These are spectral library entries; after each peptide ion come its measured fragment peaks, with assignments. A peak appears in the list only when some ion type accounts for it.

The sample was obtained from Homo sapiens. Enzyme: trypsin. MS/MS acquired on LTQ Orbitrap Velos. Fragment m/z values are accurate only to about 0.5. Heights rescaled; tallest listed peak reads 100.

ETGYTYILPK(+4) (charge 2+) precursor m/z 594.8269
[
	213.1	18.6 "b2-H2O"
	230.1	3.9 "y2-H2O"
	248.1	29.0 "y2"
	361.2	33.7 "y3"
	362.2	5.0 "y3 isotope"
	433.1	20.9 "b4-H2O"
	474.3	11.8 "y4"
	534.2	25.0 "b5-H2O"
	585.5	100.0 "precursor-H2O 2+"
	637.4	41.8 "y5"
	638.4	9.8 "y5 isotope"
	738.4	77.0 "y6"
	739.4	23.1 "y6 isotope"
	923.3	51.2 "b8-H2O"
	924.3	17.8 "b8-H2O isotope"
	941.4	8.2 "b8"
	958.4	19.8 "y8"
	959.5	9.8 "y8 isotope"
	1020.5	4.6 "b9-H2O"
	1038.5	5.8 "b9"
]
Probability: 99%